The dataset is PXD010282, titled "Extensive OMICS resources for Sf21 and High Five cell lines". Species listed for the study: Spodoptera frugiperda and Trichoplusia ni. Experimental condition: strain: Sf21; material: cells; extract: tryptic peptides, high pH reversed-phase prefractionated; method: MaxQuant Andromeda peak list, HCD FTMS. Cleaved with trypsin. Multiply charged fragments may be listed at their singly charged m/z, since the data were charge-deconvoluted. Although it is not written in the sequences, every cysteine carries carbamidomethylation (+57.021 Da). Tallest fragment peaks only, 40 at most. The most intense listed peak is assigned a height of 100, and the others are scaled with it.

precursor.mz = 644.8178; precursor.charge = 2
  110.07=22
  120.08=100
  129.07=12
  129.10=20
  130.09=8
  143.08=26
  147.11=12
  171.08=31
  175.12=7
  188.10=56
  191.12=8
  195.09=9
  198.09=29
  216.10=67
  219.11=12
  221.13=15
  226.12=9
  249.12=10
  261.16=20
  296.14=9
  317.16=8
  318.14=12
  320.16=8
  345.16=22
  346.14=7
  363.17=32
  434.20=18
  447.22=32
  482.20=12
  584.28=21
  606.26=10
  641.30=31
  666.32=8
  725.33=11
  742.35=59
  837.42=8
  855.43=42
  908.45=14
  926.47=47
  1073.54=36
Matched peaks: 147.11 -> y1+, 261.16 -> y2+, 447.22 -> y4+, 584.28 -> y5+, 641.30 -> y6+, 742.35 -> y7+, 855.43 -> y8+, 926.47 -> y9+, 1073.54 -> y10+, 216.10 -> b2+, 363.17 -> b3+, 434.20 -> b4+, 129.10 -> y1-H2O+, 130.09 -> y1-NH3+, 725.33 -> y7-NH3+, 837.42 -> y8-H2O+, 908.45 -> y9-H2O+, 198.09 -> b2-H2O+, 345.16 -> b3-H2O+, 346.14 -> b3-NH3+, 188.10 -> a2+, 191.12 -> internal FA-CO, 195.09 -> internal GH, 219.11 -> internal FA, 221.13 -> internal TF-CO, 249.12 -> internal TF, 296.14 -> internal TGH, 320.16 -> internal TFA, 110.07 -> immonium H, 120.08 -> immonium F
Proposed peptide: NTFAITGHGENK
Est. probability: 0.99
Modifications: none; Share of listed intensity explained: 85%; Backbone bonds with an ion: 9 of 11; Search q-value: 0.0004; Observed mass: 1287.621 Da; Stretches of unproven order: N1-T2, G9-E10